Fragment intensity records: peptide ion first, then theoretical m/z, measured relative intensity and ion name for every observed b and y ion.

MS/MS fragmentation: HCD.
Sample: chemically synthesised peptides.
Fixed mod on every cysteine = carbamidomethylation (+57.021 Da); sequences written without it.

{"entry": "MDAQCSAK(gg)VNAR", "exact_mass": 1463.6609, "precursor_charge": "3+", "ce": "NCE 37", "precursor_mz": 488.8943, "mzs": [175.119, 246.156, 247.075, 318.112, 351.206, 360.199, 386.725, 430.241, 446.170, 459.267, 510.256, 606.201, 701.405, 772.442, 859.474, 1019.505, 1147.564], "intensities": [24, 16, 32, 10, 4, 59, 4, 2, 7, 100, 5, 2, 43, 37, 59, 56, 3], "ion": ["y1", "y2", "b2", "b3", "y5++", "y3", "y6++", "y7++", "b4", "y4", "y8++", "b5", "y5", "y6", "y7", "y8", "y9"]}

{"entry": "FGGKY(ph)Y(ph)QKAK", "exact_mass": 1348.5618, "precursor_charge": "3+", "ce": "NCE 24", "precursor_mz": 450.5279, "mzs": [147.113, 205.097, 218.150, 346.245, 480.685, 544.732, 566.717, 573.243, 601.754, 960.363], "intensities": [3, 6, 3, 2, 1, 3, 4, 25, 100, 1], "ion": ["y1", "b2", "y2", "y3", "y6++", "y7++", "b8++", "y8++", "y9++", "y6"]}

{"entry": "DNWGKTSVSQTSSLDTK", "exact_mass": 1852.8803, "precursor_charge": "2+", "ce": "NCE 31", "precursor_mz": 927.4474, "mzs": [147.113, 230.077, 248.160, 363.187, 416.156, 473.178, 476.271, 488.230, 563.304, 650.336, 691.362, 702.321, 719.873, 751.383, 789.353, 812.912, 869.934, 879.442, 888.421, 966.474, 1065.542, 1103.512, 1152.574, 1253.622, 1381.717, 1438.738, 1606.734], "intensities": [9, 27, 100, 24, 19, 29, 14, 5, 15, 25, 21, 26, 24, 29, 7, 42, 62, 6, 15, 78, 29, 5, 54, 95, 18, 35, 27], "ion": ["y1", "b2", "y2", "y3", "b3", "b4", "y4", "b9++", "y5", "y6", "y13++", "b6", "y14++", "y7", "b7", "y15++", "y16++", "y8", "b8", "y9", "y10", "b10", "y11", "y12", "y13", "y14", "b15"]}

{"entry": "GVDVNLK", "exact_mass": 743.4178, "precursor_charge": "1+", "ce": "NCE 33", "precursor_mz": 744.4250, "mzs": [147.113, 157.097, 260.197, 272.124, 371.193, 374.240, 473.308, 485.235, 588.335, 598.320], "intensities": [30, 17, 40, 100, 24, 65, 46, 20, 22, 21], "ion": ["y1", "b2", "y2", "b3", "b4", "y3", "y4", "b5", "y5", "b6"]}

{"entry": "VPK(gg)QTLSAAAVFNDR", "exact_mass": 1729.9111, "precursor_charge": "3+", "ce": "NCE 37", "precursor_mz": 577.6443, "mzs": [175.119, 197.128, 276.132, 284.166, 290.146, 404.189, 434.748, 439.266, 470.267, 505.785, 541.304, 551.257, 567.325, 650.326, 664.372, 668.373, 721.363, 781.457, 792.400, 863.437, 868.489, 939.526, 950.469, 1010.563, 1081.600], "intensities": [36, 5, 1, 2, 6, 22, 3, 9, 4, 1, 2, 100, 6, 63, 2, 11, 64, 6, 35, 14, 5, 6, 21, 3, 3], "ion": ["y1", "b2", "y4++", "b4++", "y2", "y3", "b7++", "b3", "b8++", "b9++", "b10++", "y4", "b4", "y5", "b12++", "b5", "y6", "b6", "y7", "y8", "b7", "b8", "y9", "b9", "b10"]}

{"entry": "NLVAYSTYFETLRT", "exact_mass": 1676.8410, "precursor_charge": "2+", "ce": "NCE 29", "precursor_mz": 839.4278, "mzs": [228.134, 276.167, 327.203, 389.251, 398.240, 490.298, 561.303, 619.341, 648.335, 766.409, 929.473, 1030.520, 1117.552, 1280.616, 1351.653, 1450.721], "intensities": [100, 8, 96, 5, 26, 12, 5, 10, 2, 18, 17, 20, 48, 42, 70, 24], "ion": ["b2", "y2", "b3", "y3", "b4", "y4", "b5", "y5", "b6", "y6", "y7", "y8", "y9", "y10", "y11", "y12"]}

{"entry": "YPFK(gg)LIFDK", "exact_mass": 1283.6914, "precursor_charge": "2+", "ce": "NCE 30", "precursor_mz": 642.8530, "mzs": [147.113, 261.123, 262.140, 408.192, 409.208, 512.795, 522.292, 561.321, 635.376, 650.330, 763.414, 876.498, 877.514, 1023.566, 1024.583, 1121.635, 1138.593], "intensities": [19, 10, 16, 2, 18, 8, 7, 100, 13, 5, 8, 10, 18, 5, 30, 17, 7], "ion": ["y1", "b2", "y2", "b3", "y3", "y7++", "y4", "y8++", "y5", "b4", "b5", "b6", "y6", "b7", "y7", "y8", "b8"]}

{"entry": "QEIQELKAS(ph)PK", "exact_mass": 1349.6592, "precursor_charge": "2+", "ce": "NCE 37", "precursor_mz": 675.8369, "mzs": [147.113, 244.166, 258.108, 371.193, 411.164, 490.744, 547.286, 610.296, 723.380, 852.423, 1093.565], "intensities": [16, 77, 100, 72, 14, 4, 12, 39, 32, 8, 15], "ion": ["y1", "y2", "b2", "b3", "y3", "y8++", "y9++", "y5", "y6", "y7", "y9"]}